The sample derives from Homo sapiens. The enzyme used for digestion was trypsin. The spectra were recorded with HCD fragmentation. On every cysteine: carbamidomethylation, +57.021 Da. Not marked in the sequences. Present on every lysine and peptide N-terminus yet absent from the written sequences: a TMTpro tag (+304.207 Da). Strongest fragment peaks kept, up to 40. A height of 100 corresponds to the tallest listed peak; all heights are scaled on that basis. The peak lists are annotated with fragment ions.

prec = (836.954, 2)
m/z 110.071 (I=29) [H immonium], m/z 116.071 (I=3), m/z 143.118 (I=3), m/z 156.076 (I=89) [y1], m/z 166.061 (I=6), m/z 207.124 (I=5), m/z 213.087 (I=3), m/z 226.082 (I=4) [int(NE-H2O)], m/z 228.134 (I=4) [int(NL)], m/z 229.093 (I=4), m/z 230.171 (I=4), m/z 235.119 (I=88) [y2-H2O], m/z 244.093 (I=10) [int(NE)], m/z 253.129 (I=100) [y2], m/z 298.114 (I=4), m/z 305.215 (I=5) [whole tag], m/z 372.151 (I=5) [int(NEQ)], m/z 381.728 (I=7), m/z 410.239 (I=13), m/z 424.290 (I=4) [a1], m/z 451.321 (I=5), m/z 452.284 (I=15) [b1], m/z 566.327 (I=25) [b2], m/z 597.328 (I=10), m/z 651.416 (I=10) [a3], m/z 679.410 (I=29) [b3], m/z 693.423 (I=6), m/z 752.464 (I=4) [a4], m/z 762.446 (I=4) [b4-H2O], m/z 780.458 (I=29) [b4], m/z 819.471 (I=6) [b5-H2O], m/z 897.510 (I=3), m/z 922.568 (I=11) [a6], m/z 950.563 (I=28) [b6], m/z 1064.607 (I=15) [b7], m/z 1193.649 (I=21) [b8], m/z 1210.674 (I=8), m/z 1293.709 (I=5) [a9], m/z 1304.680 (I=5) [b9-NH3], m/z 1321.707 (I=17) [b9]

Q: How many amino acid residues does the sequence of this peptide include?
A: Number of residues: 12.

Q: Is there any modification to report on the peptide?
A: No, none to report.

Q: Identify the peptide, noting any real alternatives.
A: FNLTGLNEQVPH (0.99)